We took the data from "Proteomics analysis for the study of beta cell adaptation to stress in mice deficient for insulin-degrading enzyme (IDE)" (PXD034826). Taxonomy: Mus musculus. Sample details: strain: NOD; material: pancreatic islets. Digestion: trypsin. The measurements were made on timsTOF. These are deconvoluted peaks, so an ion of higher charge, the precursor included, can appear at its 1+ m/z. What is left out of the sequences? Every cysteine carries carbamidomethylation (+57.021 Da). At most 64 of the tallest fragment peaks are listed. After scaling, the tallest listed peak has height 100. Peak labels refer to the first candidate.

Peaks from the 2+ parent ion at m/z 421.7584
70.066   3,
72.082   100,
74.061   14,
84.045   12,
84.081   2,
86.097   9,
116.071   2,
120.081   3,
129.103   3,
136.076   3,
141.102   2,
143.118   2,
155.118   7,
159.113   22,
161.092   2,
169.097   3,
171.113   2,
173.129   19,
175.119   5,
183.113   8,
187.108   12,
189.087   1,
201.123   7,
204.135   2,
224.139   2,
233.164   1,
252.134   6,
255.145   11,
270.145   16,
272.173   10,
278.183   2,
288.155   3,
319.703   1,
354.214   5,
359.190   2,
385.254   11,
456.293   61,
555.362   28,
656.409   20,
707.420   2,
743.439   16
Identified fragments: 70.066: imm P, 72.082: imm V, 74.061: imm T, 86.097: imm L/I, 143.118: int VA-CO, 159.113: a2, 161.092: int ST-CO, 169.097: b2-H2O, 171.113: int VA, 173.129: int TV-CO, 175.119: y1, 183.113: int TV-H2O, 187.108: b2, 189.087: int ST, 201.123: int TV, 255.145: y2-NH3, 270.145: b3-H2O, 272.173: y2, 278.183: y5^2, 288.155: b3, 319.703: y6-H2O^2, 359.190: int STVA, 385.254: y3, 456.293: y4, 555.362: y5, 656.409: y6, 743.439: y7
Leading candidate: VSTVALPR
Assignment confidence: 99%
Formula: C37H67N11O11
Monoisotopic mass: 841.5022 Da
Explained intensity: 88%
Backbone bonds with an ion: 7 of 7
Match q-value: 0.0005
Taxon: Mus musculus
Precursor neutral mass: 841.502 Da